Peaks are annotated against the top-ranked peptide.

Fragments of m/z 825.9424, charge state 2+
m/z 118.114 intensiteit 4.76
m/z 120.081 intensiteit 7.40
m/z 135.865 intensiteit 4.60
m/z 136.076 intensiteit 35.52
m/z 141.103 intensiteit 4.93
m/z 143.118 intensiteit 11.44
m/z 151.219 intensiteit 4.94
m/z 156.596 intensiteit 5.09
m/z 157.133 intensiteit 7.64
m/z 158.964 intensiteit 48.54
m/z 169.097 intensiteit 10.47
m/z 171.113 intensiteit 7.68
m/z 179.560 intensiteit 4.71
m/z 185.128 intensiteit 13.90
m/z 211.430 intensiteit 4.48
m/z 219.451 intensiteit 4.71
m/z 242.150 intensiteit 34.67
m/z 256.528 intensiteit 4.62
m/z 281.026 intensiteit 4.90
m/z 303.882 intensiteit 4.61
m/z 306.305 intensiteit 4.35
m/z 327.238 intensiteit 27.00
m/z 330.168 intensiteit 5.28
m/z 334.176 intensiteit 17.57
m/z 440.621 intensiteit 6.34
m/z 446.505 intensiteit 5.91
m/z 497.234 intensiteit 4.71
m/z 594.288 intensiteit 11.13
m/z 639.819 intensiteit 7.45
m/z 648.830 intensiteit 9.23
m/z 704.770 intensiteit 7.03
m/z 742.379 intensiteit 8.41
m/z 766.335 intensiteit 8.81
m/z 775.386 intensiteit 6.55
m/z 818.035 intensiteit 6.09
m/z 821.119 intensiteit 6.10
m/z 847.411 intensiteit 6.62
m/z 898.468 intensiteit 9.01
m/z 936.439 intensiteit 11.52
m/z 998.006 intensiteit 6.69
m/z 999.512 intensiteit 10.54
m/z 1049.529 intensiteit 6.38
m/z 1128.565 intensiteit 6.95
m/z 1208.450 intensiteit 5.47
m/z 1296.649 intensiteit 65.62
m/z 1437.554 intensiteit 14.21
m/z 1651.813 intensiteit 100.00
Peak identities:
1296.649 y12
242.150 b3
185.128 b2
999.512 y9
648.830 y12²⁺
898.468 y8
742.379 y6
157.133 a2
639.819 y12-H2O²⁺
120.081 immonium F
1128.565 y10
Rank 1: ALGIPAETGVLATM(+31.99)FK
Chance of being right: 0.40
Other candidates: -
Observed mass: 1649.870 Da

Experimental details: Sample organism: Nitrososphaera viennensis EN76. Membrane fractions were isolated by ultracentrifugation, solubilised with DDM and separated by 3-12% BN-PAGE or 15% SDS-Tricine-PAGE. Gel bands were reduced, alkylated and digested with trypsin, chymotrypsin or GluC, then desalted on C18 StageTips. Analysis by nanoLC-MS/MS on a Q Exactive HF-X with HCD. Sample conditions: strain: EN76; material: membrane fraction; medium: freshwater medium with ammonium chloride and pyruvate; setting: continuous bioreactor culture; extract: n-dodecyl-beta-D-maltoside solubilised membrane proteins, gel bands. Enzymatic digestion was performed using trypsin. The software merged each recognised isotope cluster into one peak at charge 1.